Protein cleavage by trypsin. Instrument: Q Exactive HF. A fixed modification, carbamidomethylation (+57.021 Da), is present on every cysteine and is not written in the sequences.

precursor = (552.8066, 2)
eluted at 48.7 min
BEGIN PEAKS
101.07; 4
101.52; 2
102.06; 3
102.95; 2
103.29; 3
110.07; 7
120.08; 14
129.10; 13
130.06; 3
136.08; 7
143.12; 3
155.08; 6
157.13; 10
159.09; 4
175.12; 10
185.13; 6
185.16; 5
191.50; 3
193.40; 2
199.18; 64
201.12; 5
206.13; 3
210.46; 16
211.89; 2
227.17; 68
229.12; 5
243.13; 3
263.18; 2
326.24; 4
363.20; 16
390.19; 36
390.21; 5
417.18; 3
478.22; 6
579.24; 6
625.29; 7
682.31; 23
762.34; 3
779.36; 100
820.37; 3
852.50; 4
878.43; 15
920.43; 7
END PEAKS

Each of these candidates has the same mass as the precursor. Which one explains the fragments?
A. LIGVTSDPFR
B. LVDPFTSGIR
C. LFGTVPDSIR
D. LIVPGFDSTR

Result: D, LIVPGFDSTR.

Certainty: confident
Fragment ions:
779.36: y7
227.17: b2
199.18: a2
390.19: y7 2+
682.31: y6
363.20: y3
878.43: y8
120.08: immonium F
175.12: y1
625.29: y5
155.08: internal PG
478.22: y4
326.24: b3
417.18: internal PGFD
762.34: y7-NH3